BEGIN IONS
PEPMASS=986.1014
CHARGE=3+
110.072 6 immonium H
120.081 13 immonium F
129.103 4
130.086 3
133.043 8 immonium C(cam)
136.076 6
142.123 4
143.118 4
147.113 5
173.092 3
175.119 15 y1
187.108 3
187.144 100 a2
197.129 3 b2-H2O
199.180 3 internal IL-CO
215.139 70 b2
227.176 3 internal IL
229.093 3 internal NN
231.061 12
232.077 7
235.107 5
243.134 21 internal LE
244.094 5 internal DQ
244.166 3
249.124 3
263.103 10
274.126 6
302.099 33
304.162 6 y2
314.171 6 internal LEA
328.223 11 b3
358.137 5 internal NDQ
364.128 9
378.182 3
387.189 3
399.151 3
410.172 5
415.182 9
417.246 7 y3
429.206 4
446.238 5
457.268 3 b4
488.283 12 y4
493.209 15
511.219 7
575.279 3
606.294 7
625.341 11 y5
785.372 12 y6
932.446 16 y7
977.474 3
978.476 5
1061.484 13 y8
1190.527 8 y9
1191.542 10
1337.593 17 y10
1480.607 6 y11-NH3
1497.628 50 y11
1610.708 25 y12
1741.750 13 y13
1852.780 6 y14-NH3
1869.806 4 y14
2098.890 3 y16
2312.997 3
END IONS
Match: TILEADTNNDQMIC[Carbamidomethyl]FEEFC[Carbamidomethyl]HALER
Posterior probability: 99%
PTMs: carbamidomethylation on C14 and carbamidomethylation on C19
Calculated mass: 2955.2837 Da
Precursor mass error: -0.5 ppm
Bonds covered: 18 of 23
Stretches of unproven order: T1-I2, A5-N8, N9-D10

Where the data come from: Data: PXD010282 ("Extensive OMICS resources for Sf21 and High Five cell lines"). Species in the dataset: Spodoptera frugiperda and Trichoplusia ni. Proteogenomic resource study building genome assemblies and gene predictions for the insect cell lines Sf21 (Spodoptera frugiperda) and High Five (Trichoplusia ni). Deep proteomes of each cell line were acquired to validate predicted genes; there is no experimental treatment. The sample: strain: Sf21; material: cells; extract: tryptic peptides, high pH reversed-phase prefractionated; method: MaxQuant Andromeda peak list, HCD FTMS. The peptides result from digestion with trypsin. Note that fragments of known charge are reported as if singly charged.